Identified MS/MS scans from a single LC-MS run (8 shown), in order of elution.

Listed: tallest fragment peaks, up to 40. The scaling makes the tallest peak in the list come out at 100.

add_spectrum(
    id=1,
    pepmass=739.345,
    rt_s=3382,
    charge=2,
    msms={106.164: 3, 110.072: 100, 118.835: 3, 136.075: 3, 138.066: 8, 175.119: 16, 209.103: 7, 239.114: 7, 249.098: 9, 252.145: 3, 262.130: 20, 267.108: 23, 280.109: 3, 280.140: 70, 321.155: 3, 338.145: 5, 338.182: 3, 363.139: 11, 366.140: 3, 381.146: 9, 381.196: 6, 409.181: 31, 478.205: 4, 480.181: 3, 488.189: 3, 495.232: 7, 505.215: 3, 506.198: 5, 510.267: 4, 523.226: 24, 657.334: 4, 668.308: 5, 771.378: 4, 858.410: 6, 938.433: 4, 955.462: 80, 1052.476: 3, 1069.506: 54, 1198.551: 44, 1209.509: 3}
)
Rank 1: AAHENPSNFTAYR
Conf.: secure
Intensity explained: 91%
Fragment assignments:
110.072: imm H
955.462: y8
280.140: b3
1069.506: y9
1198.551: y10
409.181: b4
523.226: b5
267.108: internal-HE
262.130: b3-H2O
175.119: y1
249.098: internal-HE-H2O
209.103: internal-AH
239.114: internal-HE-CO
495.232: a5
858.410: y7
668.308: y11²⁺
338.145: internal-AHE
506.198: b5-NH3
478.205: internal-HENP
657.334: y5
938.433: y8-NH3
771.378: y6
510.267: y4
136.075: imm Y
1052.476: y9-NH3
321.155: y2-NH3
338.182: y2
505.215: b5-H2O
252.145: a3

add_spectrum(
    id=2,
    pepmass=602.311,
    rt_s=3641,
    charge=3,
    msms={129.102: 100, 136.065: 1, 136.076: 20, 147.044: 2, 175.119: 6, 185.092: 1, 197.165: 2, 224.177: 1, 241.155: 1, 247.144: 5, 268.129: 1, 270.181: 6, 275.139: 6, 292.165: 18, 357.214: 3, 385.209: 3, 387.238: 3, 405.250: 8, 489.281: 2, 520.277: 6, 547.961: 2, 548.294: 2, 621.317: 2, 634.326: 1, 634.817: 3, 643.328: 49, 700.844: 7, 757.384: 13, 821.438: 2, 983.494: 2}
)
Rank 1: YKLDPSTPREENISR
Conf.: probable
Intensity explained: 55%
Fragment assignments:
643.328: y11²⁺
136.076: imm Y
292.165: b2
757.384: y13²⁺
405.250: b3
700.844: y12²⁺
275.139: b2-NH3
520.277: b4
175.119: y1
357.214: internal-KLD
387.238: b3-H2O
634.817: y11-NH3²⁺
489.281: y4
821.438: y14²⁺
983.494: y8-NH3
548.294: y14³⁺ 13C
547.961: y14³⁺
185.092: internal-PS
634.326: y11-H2O²⁺

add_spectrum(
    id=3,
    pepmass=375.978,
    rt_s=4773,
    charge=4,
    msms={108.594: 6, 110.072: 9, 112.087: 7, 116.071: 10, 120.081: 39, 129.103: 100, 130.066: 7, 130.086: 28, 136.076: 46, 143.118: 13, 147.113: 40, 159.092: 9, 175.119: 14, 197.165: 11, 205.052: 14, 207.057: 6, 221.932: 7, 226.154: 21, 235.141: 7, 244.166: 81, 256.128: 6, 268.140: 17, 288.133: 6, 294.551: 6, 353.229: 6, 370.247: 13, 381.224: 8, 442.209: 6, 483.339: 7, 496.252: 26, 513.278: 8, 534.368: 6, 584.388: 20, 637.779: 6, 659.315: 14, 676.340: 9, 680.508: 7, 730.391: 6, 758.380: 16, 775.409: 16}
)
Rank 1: QRLDYVKAGLLPK
Conf.: probable
Intensity explained: 66%
Fragment assignments:
129.103: y1-H2O
244.166: y2
136.076: imm Y
147.113: y1
130.086: y1-NH3
496.252: b4-NH3
226.154: y2-H2O
268.140: b2-NH3
758.380: b6-NH3
775.409: b6
659.315: b5-NH3
370.247: internal-KAGL
676.340: b5
513.278: b4
381.224: b3-NH3
112.087: imm R-NH3

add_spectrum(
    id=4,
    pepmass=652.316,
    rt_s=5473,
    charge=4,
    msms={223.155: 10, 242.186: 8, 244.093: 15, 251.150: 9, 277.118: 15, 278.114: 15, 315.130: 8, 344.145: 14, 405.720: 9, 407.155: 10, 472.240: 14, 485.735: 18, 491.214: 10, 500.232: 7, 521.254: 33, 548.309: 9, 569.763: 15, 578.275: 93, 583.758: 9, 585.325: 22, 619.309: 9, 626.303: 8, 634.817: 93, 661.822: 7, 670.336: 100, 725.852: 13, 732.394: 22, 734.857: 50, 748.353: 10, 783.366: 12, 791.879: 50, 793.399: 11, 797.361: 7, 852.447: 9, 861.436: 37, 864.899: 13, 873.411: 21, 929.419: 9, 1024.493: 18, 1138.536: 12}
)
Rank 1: LKDDLFEYNEALNAC(cam)GSTPHRR
Conf.: secure
Intensity explained: 89%
Fragment assignments:
670.336: y12²⁺
634.817: y11²⁺
578.275: y10²⁺
734.857: y13²⁺
791.879: y14²⁺
861.436: b7
521.254: y9²⁺
732.394: b6
585.325: b5
873.411: y15²⁺
1024.493: b8
485.735: y8²⁺
277.118: internal-FE
244.093: internal-NE
278.114: internal-YN
344.145: internal-DDL
472.240: b4
864.899: y15-NH3²⁺
725.852: y13-H2O²⁺
1138.536: b9
793.399: y7-NH3
407.155: internal-EYN
491.214: internal-DDLF
548.309: y4-NH3
405.720: y7²⁺
929.419: y16-NH3²⁺
315.130: internal-NEA
626.303: y11-NH3²⁺
242.186: b2
661.822: y12-NH3²⁺

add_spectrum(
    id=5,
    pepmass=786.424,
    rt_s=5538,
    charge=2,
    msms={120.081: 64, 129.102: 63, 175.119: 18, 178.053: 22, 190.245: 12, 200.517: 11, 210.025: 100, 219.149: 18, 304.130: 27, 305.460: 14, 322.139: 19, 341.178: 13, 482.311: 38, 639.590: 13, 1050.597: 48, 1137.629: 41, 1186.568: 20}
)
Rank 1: SSFLSPDKVEPLPR
Conf.: probable
Intensity explained: 47%
Fragment assignments:
120.081: imm F
1050.597: y9
1137.629: y10
482.311: y4
304.130: b3-H2O
322.139: b3
175.119: y1

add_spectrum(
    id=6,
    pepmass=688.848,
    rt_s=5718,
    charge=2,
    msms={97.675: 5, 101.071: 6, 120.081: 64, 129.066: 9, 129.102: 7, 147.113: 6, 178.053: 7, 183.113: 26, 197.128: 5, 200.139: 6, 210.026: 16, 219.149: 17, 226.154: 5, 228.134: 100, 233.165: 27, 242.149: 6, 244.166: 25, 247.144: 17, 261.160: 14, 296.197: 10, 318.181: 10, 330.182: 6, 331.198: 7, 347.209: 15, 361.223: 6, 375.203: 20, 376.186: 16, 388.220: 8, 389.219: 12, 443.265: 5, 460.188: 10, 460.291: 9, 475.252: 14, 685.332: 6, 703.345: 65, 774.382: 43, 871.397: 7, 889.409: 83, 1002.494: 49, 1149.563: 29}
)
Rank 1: GAVFLDAPMSGSPK
Conf.: secure
Intensity explained: 86%
Fragment assignments:
228.134: b3
889.409: y9
703.345: y7
120.081: imm F
1002.494: y10
774.382: y8
1149.563: y11
233.165: internal-FL-CO
244.166: y2
375.203: b4
219.149: internal-VF-CO
247.144: internal-VF
376.186: internal-FLD
347.209: a4
261.160: internal-FL
475.252: y5
460.188: internal-PMSGS
318.181: internal-AVF
129.066: b2
388.220: y4
129.102: y1-H2O
331.198: y3
871.397: y9-H2O
101.071: a2
685.332: y7-H2O
147.113: y1
200.139: a3
226.154: y2-H2O

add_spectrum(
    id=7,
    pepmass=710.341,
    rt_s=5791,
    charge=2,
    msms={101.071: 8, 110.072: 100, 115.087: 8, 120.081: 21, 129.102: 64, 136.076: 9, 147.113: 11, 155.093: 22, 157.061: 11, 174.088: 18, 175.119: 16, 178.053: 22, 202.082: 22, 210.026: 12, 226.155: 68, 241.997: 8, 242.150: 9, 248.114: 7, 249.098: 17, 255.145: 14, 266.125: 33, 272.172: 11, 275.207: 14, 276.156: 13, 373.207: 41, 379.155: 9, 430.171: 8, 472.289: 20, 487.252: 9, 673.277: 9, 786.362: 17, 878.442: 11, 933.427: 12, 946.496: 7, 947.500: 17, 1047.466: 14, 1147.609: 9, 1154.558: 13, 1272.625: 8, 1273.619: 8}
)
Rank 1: HQMEFLFNPKE
Conf.: secure
Intensity explained: 54%
Fragment assignments:
110.072: imm H
226.155: internal-PK
373.207: y3
266.125: b2
120.081: imm F
249.098: b2-NH3
786.362: b6
1047.466: b8
1154.558: y9
276.156: y2
933.427: b7
673.277: b5
379.155: b3-H2O
487.252: y4
1273.619: b10 13C
101.071: imm Q
1272.625: b10
248.114: b2-H2O

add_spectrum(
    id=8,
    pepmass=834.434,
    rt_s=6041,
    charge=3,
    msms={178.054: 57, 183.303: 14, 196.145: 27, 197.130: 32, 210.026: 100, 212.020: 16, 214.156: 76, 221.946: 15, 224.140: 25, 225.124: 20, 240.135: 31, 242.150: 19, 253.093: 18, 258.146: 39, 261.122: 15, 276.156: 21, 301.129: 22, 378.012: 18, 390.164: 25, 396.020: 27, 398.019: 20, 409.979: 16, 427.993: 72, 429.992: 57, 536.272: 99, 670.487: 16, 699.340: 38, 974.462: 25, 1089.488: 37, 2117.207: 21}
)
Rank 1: QIEKLPRPEALHDFQYPYEK
Conf.: probable
Intensity explained: 41%
Fragment assignments:
536.272: y4
214.156: a2
258.146: y2-H2O
699.340: y5
1089.488: y8
390.164: internal-PYE
224.140: b2-H2O
974.462: y7
276.156: y2
225.124: b2-NH3
242.150: b2

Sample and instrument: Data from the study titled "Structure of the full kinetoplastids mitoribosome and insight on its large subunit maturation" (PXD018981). Organisms in this study: Leishmania tarentolae and Trypanosoma cruzi cruzi. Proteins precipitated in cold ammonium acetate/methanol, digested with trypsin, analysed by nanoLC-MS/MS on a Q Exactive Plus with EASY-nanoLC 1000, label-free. Proteolysis: trypsin. These are HCD spectra.